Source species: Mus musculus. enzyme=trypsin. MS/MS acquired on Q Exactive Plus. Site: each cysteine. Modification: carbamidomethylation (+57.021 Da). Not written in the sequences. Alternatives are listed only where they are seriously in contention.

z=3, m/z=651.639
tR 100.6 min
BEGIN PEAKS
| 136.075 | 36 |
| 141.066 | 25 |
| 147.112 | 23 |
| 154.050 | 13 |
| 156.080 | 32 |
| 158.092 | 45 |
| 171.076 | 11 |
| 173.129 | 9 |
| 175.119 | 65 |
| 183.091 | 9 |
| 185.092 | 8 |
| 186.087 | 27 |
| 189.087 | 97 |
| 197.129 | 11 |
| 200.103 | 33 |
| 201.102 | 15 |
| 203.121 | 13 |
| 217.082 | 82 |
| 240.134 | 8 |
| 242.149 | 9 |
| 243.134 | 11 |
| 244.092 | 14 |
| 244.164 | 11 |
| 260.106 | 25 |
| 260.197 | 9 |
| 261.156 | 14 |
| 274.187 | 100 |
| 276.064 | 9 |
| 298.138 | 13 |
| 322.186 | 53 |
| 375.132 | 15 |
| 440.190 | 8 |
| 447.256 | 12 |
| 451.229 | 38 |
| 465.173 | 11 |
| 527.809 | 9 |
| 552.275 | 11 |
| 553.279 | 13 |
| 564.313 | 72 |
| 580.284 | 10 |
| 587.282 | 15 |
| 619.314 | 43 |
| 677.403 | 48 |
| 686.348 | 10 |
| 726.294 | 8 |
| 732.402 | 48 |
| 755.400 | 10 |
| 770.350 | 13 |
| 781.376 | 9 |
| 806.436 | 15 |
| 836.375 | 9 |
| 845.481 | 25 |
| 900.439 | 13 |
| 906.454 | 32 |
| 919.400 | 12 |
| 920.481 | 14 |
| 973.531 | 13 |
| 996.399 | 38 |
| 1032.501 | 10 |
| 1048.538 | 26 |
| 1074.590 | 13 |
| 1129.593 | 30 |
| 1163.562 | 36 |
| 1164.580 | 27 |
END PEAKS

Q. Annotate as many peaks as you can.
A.
175.119 y1
322.186 y2
451.229 y3
564.313 y4
806.436 y6
920.481 y7
1048.538 y8
1163.562 y9
217.082 b2
158.092 y1-NH3
189.087 a2
375.132 int(MQD)

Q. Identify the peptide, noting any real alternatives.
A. SEMQDAKDQNELLEFR 99%